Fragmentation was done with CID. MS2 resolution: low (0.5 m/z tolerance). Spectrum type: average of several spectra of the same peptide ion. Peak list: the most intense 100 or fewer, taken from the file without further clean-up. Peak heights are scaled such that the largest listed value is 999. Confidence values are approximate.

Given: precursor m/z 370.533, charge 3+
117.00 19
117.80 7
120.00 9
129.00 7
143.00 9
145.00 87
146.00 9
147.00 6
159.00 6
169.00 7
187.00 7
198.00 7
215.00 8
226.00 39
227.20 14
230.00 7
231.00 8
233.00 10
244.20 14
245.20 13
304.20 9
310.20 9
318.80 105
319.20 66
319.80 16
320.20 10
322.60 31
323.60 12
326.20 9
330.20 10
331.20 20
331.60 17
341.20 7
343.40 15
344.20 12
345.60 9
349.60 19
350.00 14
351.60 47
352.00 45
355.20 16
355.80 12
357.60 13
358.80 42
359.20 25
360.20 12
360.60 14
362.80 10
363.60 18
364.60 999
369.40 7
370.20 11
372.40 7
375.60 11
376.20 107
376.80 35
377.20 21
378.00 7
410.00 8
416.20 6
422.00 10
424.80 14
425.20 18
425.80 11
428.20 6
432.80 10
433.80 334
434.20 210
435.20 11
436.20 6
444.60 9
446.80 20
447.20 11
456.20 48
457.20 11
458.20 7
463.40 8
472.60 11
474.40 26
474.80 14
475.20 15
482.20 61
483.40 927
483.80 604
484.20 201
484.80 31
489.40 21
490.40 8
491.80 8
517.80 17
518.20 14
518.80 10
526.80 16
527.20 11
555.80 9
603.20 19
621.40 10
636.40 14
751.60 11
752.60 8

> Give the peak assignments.
- 364.60: parent-H2O^3
- 483.40: y8^2
- 433.80: y7^2
- 376.20: y3 or y6^2
- 318.80: y5^2
- 145.00: b2
- 482.20: b9^2
- 456.20: b5-H2O
- 351.60: y9^3
- 358.80: b7-H2O^2
- 226.00: b3-H2O
- 322.60: y8^3
- 489.40: y4
- 457.20: b5-H2O isotope
- 490.40: y4 isotope

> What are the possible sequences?
GSVDDFLTKK
Match probability: 99%

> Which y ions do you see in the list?
y4, y5, y7, y8 and y9.